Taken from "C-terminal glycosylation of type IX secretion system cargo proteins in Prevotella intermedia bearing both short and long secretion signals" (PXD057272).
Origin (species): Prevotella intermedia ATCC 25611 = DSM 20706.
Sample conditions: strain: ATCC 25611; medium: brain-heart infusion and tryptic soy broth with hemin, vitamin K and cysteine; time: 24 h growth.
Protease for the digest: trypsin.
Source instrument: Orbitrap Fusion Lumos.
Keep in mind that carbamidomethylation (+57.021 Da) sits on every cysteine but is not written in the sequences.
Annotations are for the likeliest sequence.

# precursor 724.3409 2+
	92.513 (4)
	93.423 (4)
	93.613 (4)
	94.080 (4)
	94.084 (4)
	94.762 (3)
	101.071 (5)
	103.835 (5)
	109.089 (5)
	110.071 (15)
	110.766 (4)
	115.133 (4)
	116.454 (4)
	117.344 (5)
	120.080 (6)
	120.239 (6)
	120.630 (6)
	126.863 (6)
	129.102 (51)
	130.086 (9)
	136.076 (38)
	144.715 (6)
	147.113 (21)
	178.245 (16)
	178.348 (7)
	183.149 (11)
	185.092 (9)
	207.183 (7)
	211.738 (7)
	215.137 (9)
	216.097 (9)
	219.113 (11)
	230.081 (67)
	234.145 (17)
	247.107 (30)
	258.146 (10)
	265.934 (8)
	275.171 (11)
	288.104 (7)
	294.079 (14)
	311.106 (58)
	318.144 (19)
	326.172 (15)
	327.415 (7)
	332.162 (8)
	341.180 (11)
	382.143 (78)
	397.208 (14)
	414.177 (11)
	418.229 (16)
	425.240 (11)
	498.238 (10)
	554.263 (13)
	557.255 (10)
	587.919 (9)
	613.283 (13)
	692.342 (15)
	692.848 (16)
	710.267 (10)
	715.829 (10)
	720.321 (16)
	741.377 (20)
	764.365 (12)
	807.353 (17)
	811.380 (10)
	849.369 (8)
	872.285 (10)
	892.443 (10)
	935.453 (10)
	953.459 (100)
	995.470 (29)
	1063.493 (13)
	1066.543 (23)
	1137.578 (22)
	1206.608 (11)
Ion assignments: y1 147.113, y2 234.145, y3 397.208, y5 613.283, y6 741.377, y8 953.459, y9 1066.543, y10 1137.578, b2 311.106, b3 382.143, y1-H2O 129.102, y1-NH3 130.086, y8-H2O 935.453, b2-CH4SO 247.107, b3-CH4SO 318.144, prec-CH4SO 2+ 692.342, prec-NH3 2+ 715.829, int LPD 326.172, int M(+15.99)AL 332.162, int PDK 341.180, int PDKTD 557.255, int PDKTDY 720.321, imm Y 136.076, prec-CH4SO 2+ iso1 692.848
Best candidate: YM(+15.99)ALPDKTDYSK, 0.99
Modified residues: oxidation on M2; Calculated monoisotopic mass: 1446.6701 Da; Precursor mass error: -2.0 ppm; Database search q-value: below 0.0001; Measured neutral mass: 1446.667 Da; Order taken from the database: Y1-M2, P5-D6, T8-D9